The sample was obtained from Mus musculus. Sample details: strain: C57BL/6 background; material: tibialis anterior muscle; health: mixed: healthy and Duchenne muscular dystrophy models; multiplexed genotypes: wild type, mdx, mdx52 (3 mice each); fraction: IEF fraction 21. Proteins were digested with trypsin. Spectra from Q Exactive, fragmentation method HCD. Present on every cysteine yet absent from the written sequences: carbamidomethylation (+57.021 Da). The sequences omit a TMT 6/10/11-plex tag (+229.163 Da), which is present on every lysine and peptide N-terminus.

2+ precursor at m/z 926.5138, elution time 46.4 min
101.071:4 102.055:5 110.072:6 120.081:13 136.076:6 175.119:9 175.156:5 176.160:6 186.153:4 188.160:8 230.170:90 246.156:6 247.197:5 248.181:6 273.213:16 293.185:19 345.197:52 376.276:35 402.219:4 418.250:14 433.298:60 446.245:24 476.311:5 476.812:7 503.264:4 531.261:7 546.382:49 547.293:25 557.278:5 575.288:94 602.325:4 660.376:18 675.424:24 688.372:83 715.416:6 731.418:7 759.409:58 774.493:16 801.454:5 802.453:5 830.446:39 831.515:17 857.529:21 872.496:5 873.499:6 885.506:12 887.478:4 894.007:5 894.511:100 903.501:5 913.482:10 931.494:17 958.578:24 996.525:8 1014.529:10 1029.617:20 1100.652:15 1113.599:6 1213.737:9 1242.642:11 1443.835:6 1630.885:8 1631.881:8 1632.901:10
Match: DTELAATM[Oxidation]VELGK
Estimated confidence: 0.99
Not ruled out: n/a
Modified residues: oxidation on M8 | Chemical formula: C74[13C]8H140N16[15N]2O27S | Calculated mass: 1851.0065 Da | Backbone bonds with an ion: 12 of 12 | Protein: PDZ domain-containing protein GIPC1 (Gipc1, Q9Z0G0) | Order taken from the database: none
Peak labels:
m/z 894.511: parent-CH4SO 2+
m/z 575.288: b3
m/z 230.170: cleaved tag
m/z 688.372: b4
m/z 433.298: y2
m/z 759.409: b5
m/z 345.197: b1
m/z 546.382: y3
m/z 830.446: b6
m/z 376.276: y1
m/z 547.293: a3
m/z 958.578: y7-CH4SO
m/z 446.245: b2
m/z 675.424: y4
m/z 857.529: y6-CH4SO
m/z 1029.617: y8-CH4SO
m/z 660.376: a4
m/z 931.494: b7
m/z 774.493: y5
m/z 1100.652: y9-CH4SO
m/z 418.250: a2
m/z 1242.642: b10-CH4SO
m/z 1014.529: b8-CH4SO
m/z 913.482: b7-H2O
m/z 1213.737: y10-CH4SO
m/z 731.418: a5
m/z 1113.599: b9-CH4SO
m/z 1443.835: y12-CH4SO
m/z 802.453: a6
m/z 903.501: a7
m/z 102.055: Imm-E
m/z 557.278: b3-H2O